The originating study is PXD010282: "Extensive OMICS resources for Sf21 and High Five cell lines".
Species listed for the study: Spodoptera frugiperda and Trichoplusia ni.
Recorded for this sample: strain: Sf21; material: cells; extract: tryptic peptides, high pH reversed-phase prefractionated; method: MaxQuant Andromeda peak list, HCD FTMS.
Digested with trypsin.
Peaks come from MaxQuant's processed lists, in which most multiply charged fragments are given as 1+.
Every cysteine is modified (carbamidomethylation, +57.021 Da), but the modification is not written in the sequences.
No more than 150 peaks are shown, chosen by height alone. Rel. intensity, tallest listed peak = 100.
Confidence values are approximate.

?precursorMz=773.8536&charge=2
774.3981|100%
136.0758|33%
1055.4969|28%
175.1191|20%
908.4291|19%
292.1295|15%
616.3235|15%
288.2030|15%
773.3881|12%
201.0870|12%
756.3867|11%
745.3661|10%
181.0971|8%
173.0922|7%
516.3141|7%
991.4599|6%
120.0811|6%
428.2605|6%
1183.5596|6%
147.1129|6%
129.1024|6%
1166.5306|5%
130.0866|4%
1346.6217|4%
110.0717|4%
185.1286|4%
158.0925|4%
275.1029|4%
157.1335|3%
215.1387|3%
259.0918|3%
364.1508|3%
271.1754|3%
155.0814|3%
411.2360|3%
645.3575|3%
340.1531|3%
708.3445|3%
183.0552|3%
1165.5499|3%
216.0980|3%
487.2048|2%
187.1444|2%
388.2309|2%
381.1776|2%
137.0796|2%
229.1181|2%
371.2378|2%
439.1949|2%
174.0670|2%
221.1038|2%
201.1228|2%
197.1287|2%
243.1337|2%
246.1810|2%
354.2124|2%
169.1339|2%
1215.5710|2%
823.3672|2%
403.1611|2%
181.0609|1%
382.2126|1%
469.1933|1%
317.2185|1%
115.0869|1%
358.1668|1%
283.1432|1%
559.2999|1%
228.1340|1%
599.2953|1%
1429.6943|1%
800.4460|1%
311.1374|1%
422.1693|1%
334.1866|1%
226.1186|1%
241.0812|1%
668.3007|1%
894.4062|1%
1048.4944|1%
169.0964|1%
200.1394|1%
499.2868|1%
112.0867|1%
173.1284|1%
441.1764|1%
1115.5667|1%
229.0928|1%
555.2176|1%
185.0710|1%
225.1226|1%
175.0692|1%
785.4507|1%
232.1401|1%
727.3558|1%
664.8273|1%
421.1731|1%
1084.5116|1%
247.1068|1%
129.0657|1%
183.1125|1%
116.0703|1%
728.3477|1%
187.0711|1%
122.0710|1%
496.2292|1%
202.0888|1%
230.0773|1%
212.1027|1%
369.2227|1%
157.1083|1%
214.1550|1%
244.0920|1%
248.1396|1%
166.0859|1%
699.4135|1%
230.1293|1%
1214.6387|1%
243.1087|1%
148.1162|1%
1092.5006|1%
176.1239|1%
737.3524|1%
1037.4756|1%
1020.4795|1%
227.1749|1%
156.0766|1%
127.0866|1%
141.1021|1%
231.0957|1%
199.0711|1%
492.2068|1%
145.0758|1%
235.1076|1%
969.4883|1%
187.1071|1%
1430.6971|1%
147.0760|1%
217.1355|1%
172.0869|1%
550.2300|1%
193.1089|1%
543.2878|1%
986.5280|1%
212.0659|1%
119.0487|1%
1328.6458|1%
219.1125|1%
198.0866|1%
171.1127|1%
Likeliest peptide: AEYQFYEGMGPVR - high, 99%
Chemical formula: C70H99N17O21S | Calculated monoisotopic mass: 1545.6922 Da | Mass error: +0.3 ppm | Bond coverage: 10 of 12 | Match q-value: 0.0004 | Observed mass: 1545.693 Da
Assigned peaks: 112.09 R-NH3 immonium, 120.08 F immonium, 127.09 int GP-CO, 136.08 Y immonium, 137.08 Y immonium+i, 155.08 int GP, 157.11 y1-H2O, 158.09 y1-NH3, 169.13 int PV-CO, 173.09 a2, 175.12 y1, 176.12 y1+i, 187.07 int EG, 197.13 int PV, 201.09 b2, 202.09 b2+i, 283.14 int FY-CO, 292.13 int YQ, 311.14 int FY, 354.21 y3-NH3, 364.15 b3, 371.24 y3, 403.16 int EYQ-H2O, 411.24 y4-NH3, 421.17 int EYQ, 428.26 y4, 439.19 int YQF, 492.21 b4, 559.30 y5, 599.30 y6-NH3, 616.32 y6, 727.36 y7-H2O, 745.37 y7, 908.43 y8, 1055.50 y9, 1165.55 y10-H2O, 1166.53 y10-NH3, 1183.56 y10, 1346.62 y11